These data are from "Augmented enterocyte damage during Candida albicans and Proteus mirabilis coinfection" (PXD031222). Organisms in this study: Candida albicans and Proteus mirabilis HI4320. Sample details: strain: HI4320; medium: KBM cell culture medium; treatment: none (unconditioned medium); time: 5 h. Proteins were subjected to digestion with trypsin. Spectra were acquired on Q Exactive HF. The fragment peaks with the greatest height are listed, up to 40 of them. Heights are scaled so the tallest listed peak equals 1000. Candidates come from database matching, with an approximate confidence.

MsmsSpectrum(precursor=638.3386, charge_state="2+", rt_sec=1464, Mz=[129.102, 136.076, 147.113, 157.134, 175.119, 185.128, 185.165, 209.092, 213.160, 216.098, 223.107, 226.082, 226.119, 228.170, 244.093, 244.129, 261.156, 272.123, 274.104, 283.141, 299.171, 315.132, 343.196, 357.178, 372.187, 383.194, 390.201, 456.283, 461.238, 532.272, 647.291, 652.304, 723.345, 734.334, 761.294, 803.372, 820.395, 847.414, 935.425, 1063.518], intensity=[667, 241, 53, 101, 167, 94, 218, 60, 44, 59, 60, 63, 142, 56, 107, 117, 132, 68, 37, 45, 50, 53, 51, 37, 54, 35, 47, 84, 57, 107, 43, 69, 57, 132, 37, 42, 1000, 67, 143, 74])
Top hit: IVKDPANFSER
Confidence: near certain
PTMs: none
Monoisotopic mass: 1274.6619 Da
Precursor error: +0.6 ppm
Bond coverage: 6 of 10
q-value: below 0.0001
From protein: Rare lipoprotein A (rlpA, B4EV05)
Organism: Proteus mirabilis
Neutral mass: 1274.663 Da
Stretches of unproven order: I1-V2, N7-E10
Fragment annotation: y7 820.395, a2 185.165, y1 175.119, y8 935.425, internal-KD 244.129, b4 456.283, y9 1063.518, y5 652.304, y6 723.345, internal-VK 228.170, internal-VKD 343.196, internal-PAN 283.141, b2 213.160, y7-NH3 803.372